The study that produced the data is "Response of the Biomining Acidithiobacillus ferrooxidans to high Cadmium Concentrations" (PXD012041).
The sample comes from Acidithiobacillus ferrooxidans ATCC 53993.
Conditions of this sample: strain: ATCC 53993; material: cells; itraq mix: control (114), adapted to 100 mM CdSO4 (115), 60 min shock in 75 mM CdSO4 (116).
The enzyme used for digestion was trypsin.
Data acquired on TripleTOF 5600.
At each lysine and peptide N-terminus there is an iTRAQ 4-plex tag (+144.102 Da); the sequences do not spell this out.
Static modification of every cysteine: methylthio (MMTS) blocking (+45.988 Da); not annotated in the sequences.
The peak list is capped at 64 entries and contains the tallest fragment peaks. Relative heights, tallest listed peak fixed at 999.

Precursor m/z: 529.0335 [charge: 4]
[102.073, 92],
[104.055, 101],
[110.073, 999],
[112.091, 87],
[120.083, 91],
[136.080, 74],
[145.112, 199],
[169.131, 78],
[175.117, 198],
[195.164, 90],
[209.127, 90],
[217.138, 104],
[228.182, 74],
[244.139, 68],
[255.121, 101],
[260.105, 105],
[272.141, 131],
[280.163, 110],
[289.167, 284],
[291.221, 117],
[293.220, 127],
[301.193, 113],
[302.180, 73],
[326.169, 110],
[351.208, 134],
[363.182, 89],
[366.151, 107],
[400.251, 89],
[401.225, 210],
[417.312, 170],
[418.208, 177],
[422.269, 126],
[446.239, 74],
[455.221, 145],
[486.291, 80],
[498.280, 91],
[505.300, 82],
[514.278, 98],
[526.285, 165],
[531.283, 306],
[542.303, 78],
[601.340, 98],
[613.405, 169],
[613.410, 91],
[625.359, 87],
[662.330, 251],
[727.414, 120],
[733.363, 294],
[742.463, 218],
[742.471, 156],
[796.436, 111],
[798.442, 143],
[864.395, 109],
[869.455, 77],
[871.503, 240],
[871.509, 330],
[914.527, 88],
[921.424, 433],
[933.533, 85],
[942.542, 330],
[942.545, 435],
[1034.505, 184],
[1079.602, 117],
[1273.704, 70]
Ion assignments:
m/z 104.055: immonium M
m/z 110.073: immonium H
m/z 175.117: y1+
m/z 260.105: int(GMA)
m/z 289.167: y2+
m/z 326.169: int(PVE)
m/z 417.312: b1+
m/z 418.208: y3+
m/z 531.283: y4+
m/z 625.359: b9++
m/z 662.330: y5+
m/z 733.363: y6+
m/z 742.471: b4+
m/z 864.395: y7+
m/z 871.509: b5+
m/z 921.424: y8+
m/z 942.545: b6+
m/z 1034.505: y9+
m/z 1079.602: b7+
Assignment: KPVEEAHLGMAMLENR
Certainty: secure
Theoretical neutral mass: 2112.1064 Da
Explained intensity: 48%
Bonds covered: 13 of 15
From protein: Phosphate-binding protein PstS (pstS, A0A2W1JZK2)
Residues: 241-256
Stretches of unproven order: P2-E4